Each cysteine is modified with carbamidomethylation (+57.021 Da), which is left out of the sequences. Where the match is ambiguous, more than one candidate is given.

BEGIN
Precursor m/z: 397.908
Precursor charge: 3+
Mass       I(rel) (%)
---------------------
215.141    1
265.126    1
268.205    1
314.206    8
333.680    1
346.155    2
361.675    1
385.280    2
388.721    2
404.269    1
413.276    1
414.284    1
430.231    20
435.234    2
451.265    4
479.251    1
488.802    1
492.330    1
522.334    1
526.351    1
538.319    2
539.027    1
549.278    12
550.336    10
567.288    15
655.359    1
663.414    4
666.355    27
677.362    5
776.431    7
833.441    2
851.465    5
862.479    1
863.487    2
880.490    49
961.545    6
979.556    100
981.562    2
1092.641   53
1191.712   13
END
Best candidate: VLVK(hib)VHPEGK
ID confidence: high
Alternative assignments: none
Modifications: hydroxyisobutyrylation on K4 | Molecular formula: C55H94N14O15 | Share of listed intensity explained: 86% | Source protein: 26S proteasome regulatory subunit 8 (Psmc5, P62196) | Organism: Mus musculus | Observed mass: 1190.702 Da | Order not fixed by the main ion series: P7-K10
Annotation: 314.206 internal-VK(hib), 333.680 y6(2+), 413.276 internal-VK(hib)V, 430.231 y4, 451.265 internal-K(hib)VH, 549.278 y5-H2O, 550.336 internal-VK(hib)VH, 567.288 y5, 666.355 y6, 862.479 y7-H2O, 880.490 y7, 961.545 y8-H2O, 979.556 y8, 1092.641 y9, 1191.712 p

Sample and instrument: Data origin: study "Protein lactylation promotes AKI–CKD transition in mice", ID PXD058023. Sampled organism(s): Mus musculus. Sample conditions: material: kidney. The proteins had been digested by trypsin. Which instrument? timsTOF Pro. The software merged each recognised isotope cluster into one peak at charge 1.